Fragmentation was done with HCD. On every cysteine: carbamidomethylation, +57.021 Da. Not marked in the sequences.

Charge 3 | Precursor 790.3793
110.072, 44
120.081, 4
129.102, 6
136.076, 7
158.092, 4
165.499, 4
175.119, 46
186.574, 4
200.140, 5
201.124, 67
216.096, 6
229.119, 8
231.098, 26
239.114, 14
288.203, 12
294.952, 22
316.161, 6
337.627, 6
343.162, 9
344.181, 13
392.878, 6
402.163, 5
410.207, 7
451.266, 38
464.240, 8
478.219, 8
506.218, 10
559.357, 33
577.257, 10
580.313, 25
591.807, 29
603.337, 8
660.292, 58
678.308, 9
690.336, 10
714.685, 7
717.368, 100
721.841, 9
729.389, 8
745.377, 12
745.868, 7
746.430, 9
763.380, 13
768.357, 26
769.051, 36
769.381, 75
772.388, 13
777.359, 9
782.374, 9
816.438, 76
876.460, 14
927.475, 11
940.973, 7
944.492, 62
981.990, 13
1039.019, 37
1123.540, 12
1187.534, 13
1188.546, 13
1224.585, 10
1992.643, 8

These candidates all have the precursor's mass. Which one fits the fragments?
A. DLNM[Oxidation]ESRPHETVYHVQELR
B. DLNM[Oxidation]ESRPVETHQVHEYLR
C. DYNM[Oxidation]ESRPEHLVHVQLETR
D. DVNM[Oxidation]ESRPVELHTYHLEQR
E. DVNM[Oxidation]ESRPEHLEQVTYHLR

The answer is DLNM[Oxidation]ESRPVETHQVHEYLR, option B. b and y ions matched in the spectrum: 5 for A, 12 for B, 2 for C, 1 for D and 2 for E.

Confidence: 99%
Fragment assignments: 110.07 (H immonium), 136.08 (Y immonium), 158.09 (y1-NH3), 175.12 (y1), 201.12 (a2), 229.12 (b2), 231.10 (int ET), 239.11 (int TH), 288.20 (y2), 343.16 (b3), 451.27 (y3), 464.24 (y7-NH3(2+)), 580.31 (y4), 591.81 (y9(2+)), 717.37 (y5), 745.38 (y12-H2O(2+)), 745.87 (y12-NH3(2+)), 768.36 (b13-H2O(2+)), 769.05 (p-CH4SO(3+)), 769.38 (p-CH4SO(3+) iso1), 777.36 (b13(2+)), 816.44 (y6), 927.48 (y7-NH3), 944.49 (y7), 1123.54 (b10-CH4SO), 1187.53 (b10), 1188.55 (b10 iso1), 1224.59 (b11-CH4SO)